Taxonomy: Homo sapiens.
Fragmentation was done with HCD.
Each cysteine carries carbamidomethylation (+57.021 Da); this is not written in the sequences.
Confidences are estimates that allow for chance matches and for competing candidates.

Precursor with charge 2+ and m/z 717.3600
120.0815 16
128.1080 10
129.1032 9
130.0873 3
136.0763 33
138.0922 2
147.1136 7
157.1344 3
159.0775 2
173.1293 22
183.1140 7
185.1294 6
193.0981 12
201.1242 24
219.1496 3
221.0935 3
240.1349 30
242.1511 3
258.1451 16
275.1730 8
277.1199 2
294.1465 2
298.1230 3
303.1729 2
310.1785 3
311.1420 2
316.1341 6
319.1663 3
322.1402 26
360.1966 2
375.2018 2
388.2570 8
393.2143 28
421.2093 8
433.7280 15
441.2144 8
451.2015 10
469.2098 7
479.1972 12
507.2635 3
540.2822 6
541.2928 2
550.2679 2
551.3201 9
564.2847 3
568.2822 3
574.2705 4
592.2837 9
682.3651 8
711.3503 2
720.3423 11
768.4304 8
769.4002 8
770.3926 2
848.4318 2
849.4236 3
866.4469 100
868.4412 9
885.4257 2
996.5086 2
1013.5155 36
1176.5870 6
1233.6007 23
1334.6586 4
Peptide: VTGYFPSMYLQK (99%)
Modifications: none; Chemical formula: C68H100N14O18S; Calculated mass: 1432.7061 Da; Matched intensity: 86%; Observed mass: 1432.705 Da
Peak annotations: immonium F 120.0815, y1-H2O 129.1032, y1-NH3 130.0873, immonium Y 136.0763, y1 147.1136, int TG 159.0775, a2 173.1293, b2-H2O 183.1140, int GY-CO 193.0981, b2 201.1242, int GY 221.0935, b3-H2O 240.1349, int LQ 242.1511, b3 258.1451, y2 275.1730, int PSM-H2O 298.1230, int YF 311.1420, int PSM 316.1341, int TGY 322.1402, y3 388.2570, a4 393.2143, b4 421.2093, y7^2 433.7280, int TGYF 469.2098, int PSMY 479.1972, y8^2 507.2635, a5 540.2822, b5-H2O 550.2679, y4 551.3201, b5 568.2822, int PSMYL 592.2837, y5 682.3651, int PSMYLQ 720.3423, y6 769.4002, y7-H2O 848.4318, y7-NH3 849.4236, y7 866.4469, y8 1013.5155, y9 1176.5870, y10 1233.6007, y11 1334.6586